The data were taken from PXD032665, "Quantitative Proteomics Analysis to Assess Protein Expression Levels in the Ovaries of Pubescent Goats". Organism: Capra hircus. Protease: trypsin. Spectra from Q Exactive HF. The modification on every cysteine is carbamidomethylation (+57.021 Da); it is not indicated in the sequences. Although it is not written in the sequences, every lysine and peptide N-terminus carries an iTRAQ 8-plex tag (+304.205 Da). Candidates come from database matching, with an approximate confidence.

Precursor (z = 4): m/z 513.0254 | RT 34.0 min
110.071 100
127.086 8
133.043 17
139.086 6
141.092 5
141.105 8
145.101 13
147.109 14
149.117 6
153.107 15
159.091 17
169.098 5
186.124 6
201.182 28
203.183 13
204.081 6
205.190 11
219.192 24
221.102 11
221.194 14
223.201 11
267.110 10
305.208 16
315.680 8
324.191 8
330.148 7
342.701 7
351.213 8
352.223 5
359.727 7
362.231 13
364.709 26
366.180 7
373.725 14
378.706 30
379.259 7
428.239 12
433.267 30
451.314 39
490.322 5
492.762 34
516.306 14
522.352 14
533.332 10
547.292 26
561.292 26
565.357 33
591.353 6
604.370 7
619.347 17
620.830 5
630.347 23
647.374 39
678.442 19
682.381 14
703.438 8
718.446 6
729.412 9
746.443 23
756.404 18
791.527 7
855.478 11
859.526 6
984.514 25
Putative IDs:
  QWHVEHFVCAK 0.99
Precursor error: -7.3 ppm
Matched intensity: 43%
Backbone bonds with an ion: 9 of 10
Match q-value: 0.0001
Neutral mass: 2048.072 Da
Matched peaks: 110.071 is immonium H, 133.043 is immonium C(cam), 159.091 is immonium W, 305.208 is tag ion, 378.706 is b3++, 428.239 is b4++, 433.267 is b1, 451.314 is y1, 492.762 is b5++, 522.352 is y2, 561.292 is b6++, 591.353 is a2, 619.347 is b2, 682.381 is y3, 756.404 is b3, 855.478 is b4, 984.514 is b5